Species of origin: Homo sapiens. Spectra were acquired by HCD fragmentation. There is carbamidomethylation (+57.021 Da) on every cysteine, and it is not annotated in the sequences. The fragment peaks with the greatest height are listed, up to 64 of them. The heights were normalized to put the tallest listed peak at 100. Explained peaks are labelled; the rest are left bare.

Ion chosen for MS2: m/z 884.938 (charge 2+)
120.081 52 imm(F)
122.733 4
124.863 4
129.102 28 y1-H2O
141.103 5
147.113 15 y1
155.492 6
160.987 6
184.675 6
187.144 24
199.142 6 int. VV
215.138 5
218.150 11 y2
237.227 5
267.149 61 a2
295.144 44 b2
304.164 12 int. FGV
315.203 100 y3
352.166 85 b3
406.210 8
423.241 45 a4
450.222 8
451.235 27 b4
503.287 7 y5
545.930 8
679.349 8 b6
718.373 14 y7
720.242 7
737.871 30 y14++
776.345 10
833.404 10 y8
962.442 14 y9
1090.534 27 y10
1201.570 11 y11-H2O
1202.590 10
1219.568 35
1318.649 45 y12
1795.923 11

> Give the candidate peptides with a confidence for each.
FFGVVEKEDSQSTPAK
Match probability: 99%
Close rivals: -

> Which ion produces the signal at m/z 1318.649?
Assignment for m/z 1318.649: y12, i.e. the last 12 residues (VEKEDSQSTPAK), charge 1+.

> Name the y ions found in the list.
y1, y2, y3, y5, y7, y8, y9, y10, y12 and y14.